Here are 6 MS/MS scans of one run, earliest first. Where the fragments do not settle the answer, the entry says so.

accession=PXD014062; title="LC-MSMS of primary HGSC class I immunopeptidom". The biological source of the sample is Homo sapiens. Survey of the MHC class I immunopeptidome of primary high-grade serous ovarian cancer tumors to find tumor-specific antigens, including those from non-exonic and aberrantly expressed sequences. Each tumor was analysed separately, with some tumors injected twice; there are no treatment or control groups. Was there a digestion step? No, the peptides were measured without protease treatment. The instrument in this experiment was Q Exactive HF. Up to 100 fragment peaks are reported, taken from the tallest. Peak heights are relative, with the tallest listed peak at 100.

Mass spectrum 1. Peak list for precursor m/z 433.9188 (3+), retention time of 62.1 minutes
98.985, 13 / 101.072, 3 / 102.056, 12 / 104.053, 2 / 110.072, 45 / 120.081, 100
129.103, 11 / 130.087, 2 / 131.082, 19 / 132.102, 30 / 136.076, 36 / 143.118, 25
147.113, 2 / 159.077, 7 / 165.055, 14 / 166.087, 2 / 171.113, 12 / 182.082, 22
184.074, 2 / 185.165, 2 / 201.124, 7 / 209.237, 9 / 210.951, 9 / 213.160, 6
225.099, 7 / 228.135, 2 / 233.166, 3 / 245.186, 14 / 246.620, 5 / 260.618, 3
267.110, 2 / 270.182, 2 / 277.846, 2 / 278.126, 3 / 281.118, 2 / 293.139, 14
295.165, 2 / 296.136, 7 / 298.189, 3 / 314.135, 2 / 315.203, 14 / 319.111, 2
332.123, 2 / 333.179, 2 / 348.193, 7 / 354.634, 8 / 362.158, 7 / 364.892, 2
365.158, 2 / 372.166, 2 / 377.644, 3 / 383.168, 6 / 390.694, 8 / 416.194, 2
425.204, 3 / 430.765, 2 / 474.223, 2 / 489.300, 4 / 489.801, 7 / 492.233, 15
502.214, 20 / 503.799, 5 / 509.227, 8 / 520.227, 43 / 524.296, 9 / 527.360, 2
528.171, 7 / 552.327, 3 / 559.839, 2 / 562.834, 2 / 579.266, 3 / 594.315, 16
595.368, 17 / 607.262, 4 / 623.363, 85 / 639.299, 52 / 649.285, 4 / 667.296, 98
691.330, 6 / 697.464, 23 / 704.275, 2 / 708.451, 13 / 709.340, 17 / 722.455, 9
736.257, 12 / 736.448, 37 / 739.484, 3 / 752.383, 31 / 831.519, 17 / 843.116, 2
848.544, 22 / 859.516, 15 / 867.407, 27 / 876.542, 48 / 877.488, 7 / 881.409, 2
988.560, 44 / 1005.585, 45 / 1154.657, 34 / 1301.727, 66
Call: unassigned

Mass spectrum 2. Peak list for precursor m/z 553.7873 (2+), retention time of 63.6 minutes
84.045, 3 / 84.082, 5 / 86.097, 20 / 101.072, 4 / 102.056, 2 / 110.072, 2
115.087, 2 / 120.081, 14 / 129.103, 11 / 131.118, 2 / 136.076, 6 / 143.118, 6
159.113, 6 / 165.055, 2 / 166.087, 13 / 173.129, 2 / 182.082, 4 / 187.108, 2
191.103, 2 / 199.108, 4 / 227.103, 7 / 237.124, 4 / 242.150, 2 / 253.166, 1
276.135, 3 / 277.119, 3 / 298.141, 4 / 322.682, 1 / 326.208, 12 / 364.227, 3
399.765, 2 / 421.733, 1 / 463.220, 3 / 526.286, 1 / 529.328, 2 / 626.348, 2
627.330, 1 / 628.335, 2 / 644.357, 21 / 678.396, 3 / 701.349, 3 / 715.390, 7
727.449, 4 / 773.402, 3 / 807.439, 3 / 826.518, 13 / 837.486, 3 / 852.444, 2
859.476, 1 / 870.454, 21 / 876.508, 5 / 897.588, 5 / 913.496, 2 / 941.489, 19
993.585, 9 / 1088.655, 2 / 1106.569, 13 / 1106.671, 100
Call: RMKIDPEAF
Estimated confidence: leaning, 75%
Peak annotations: y1+ = 166.087, y2+ = 237.124, y4+ = 463.220, b4+ = 529.328, b5+ = 644.357, b5++ = 322.682, b7+ = 870.454, b8+ = 941.489, b5-H2O+ = 626.348, b5-NH3+ = 627.330, b7-H2O+ = 852.444, a8+ = 913.496, prec+ = 1106.569, int. PEA = 298.141, immonium E-H2O = 84.045, immonium K-NH3 = 84.082, immonium L/I = 86.097, immonium E = 102.056, immonium F = 120.081

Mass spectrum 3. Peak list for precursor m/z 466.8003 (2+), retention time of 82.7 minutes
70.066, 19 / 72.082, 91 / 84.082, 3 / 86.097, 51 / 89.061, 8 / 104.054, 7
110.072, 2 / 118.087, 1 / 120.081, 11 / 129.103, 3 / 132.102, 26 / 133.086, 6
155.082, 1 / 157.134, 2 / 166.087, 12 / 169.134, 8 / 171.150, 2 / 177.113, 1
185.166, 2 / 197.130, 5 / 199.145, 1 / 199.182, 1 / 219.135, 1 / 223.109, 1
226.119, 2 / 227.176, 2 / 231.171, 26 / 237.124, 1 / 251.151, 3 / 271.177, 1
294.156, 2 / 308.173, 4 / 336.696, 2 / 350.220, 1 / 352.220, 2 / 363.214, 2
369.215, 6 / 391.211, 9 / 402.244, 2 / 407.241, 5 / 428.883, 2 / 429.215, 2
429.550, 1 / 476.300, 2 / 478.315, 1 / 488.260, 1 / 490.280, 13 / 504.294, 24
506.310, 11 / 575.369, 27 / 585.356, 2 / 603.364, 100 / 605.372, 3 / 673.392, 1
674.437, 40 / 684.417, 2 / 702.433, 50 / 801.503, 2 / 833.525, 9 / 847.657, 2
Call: VPVGHLVVL
Estimated confidence: fairly confident, 90%
PTMs: none; Calculated mass: 931.5855 Da; Matched intensity: 83%; Species: Homo sapiens; Order not fixed by the main ion series: V3-H5
Peak annotations: y1+ = 132.102, y2+ = 231.171, y8+ = 833.525, b2+ = 197.130, b5+ = 490.280, b6+ = 603.364, b7+ = 702.433, b8+ = 801.503, b6-H2O+ = 585.356, b7-H2O+ = 684.417, a2+ = 169.134, a6+ = 575.369, a7+ = 674.437, int. VV-CO = 171.150, int. VV = 199.145, int. HL = 251.151, int. VGH = 294.156, int. GHL = 308.173, int. HLV = 350.220, int. PVGH = 391.211, int. VGHL = 407.241, int. PVGHL = 504.294, immonium P = 70.066, immonium V = 72.082, immonium L/I = 86.097, immonium H = 110.072

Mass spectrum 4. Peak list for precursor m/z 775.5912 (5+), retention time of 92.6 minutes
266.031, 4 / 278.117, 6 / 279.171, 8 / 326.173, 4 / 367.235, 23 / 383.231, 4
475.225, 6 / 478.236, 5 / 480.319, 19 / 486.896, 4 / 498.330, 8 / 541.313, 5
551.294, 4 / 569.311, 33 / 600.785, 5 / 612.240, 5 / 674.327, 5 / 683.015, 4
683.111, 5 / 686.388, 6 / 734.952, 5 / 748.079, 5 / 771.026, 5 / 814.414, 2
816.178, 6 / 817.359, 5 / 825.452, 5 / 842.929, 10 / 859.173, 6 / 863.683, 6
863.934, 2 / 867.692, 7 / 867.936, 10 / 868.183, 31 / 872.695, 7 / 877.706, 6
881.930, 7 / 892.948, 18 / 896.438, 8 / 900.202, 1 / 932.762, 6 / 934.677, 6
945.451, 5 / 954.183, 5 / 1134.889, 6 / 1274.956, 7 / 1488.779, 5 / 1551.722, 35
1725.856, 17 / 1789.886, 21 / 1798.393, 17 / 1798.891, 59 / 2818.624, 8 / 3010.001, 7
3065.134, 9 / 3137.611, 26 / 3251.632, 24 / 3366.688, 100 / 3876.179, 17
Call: no peptide assigned

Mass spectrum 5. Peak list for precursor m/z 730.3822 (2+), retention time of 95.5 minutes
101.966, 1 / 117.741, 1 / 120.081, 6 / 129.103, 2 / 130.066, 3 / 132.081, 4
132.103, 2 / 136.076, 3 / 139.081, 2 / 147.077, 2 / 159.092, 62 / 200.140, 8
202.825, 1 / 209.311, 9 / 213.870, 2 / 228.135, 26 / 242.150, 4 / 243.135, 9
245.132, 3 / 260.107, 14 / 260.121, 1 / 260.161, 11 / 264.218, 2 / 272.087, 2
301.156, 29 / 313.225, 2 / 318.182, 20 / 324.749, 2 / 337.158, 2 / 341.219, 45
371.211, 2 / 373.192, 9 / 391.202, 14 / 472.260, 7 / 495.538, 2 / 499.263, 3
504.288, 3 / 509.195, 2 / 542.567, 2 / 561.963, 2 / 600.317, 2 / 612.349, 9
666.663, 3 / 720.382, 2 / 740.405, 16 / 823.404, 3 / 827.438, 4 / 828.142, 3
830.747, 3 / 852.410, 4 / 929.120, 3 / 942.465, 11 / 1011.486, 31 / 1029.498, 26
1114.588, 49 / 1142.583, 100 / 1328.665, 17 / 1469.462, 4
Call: NREVIQSDSLWL
Estimated confidence: confident, 99%
PTMs: none; Calculated mass: 1458.7467 Da; Matched intensity: 65%; Species: Homo sapiens; Order not fixed by the main ion series: N1-V4
Peak annotations: y1+ = 132.103, y2+ = 318.182, b4+ = 499.263, b5+ = 612.349, b6+ = 740.405, b7+ = 827.438, b8+ = 942.465, b9+ = 1029.498, b10+ = 1142.583, b11+ = 1328.665, b9-H2O+ = 1011.486, a10+ = 1114.588, int. IQ = 242.150, int. VIQ = 341.219, immonium W = 159.092

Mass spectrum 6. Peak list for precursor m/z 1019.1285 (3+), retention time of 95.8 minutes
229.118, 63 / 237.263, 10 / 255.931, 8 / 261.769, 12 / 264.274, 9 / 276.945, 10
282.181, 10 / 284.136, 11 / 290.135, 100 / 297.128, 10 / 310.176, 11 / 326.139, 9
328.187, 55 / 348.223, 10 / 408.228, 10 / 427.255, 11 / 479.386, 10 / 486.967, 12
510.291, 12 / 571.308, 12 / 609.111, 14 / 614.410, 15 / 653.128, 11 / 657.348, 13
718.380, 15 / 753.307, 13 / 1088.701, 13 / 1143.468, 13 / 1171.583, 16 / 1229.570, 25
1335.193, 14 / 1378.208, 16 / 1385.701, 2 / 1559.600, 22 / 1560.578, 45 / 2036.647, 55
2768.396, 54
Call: no reliable match